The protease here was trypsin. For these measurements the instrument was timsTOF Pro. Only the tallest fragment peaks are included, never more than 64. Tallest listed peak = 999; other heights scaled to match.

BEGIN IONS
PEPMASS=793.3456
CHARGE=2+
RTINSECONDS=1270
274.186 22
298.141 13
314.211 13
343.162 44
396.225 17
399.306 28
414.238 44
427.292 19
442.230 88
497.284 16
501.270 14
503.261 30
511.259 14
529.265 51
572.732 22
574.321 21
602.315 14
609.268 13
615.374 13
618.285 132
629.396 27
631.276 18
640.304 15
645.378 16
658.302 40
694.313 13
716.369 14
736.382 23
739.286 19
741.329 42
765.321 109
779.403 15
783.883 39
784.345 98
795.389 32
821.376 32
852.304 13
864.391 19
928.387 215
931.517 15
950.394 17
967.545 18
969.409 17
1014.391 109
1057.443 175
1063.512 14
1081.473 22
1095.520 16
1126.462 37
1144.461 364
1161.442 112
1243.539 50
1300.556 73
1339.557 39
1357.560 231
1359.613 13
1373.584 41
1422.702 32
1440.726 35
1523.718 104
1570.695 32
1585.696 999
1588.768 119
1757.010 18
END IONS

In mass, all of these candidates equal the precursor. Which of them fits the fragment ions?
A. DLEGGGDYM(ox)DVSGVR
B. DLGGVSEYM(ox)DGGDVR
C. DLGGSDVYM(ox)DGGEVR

Chosen: B (DLGGVSEYM(ox)DGGDVR).

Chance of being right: 0.99
Peak labels:
274.186 → y2 +VR
503.261 → y5 +GGD
618.285 → y6 +D
765.321 → y7 +M(ox)
928.387 → y8 +Y
1057.443 → y9 +E
1144.461 → y10 +S
572.732 → y10 2+
1243.539 → y11 +V
1300.556 → y12 +G
1357.560 → y13 +G
343.162 → b4
442.230 → b5 +V
529.265 → b6 +S
658.302 → b7 +E
821.376 → b8 +Y
864.391 → y8-CH4SO
1126.462 → y10-H2O
1339.557 → y13-H2O
511.259 → b6-H2O
640.304 → b7-H2O
950.394 → b9-H2O
414.238 → a5
501.270 → a6
784.345 → precursor-H2O 2+